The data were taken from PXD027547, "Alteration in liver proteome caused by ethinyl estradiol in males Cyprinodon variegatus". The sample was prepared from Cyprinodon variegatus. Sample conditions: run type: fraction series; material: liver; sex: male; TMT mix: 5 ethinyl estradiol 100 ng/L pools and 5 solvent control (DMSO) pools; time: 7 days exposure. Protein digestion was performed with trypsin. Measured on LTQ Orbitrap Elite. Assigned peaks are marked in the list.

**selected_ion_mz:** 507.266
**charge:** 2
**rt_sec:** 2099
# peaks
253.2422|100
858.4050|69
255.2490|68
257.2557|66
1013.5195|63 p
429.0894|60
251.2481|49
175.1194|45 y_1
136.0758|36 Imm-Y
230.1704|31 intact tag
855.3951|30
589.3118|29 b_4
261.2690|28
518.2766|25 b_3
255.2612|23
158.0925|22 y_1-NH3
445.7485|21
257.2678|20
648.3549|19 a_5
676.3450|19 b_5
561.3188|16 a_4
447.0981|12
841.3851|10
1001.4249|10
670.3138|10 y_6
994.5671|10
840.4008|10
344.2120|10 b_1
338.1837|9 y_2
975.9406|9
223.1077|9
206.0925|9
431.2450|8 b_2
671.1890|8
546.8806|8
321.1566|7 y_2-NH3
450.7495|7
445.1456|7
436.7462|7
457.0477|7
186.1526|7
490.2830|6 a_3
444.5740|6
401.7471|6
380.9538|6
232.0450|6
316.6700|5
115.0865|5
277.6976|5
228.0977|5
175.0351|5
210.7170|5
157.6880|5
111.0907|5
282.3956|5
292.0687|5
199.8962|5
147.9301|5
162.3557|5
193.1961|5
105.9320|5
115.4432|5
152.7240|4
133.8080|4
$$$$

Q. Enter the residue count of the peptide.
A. Its length is 7 residues.

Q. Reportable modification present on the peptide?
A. Modified: yes (a TMT 6/10/11-plex tag on the N-terminus).

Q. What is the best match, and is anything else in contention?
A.
1) [TMT6plex]-NSSASYR (very strong, 98%)

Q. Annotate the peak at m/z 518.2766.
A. The peak at m/z 518.2766 comes from b_3, that is, the first 3 residues (NSS), charge 1+.

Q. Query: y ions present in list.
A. y1, y2 and y6.

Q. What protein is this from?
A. BAAT/Acyl-CoA thioester hydrolase C-terminal domain-containing protein (A0A3Q2E0I6), residues 47 to 53.

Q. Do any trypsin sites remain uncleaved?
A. No missed sites.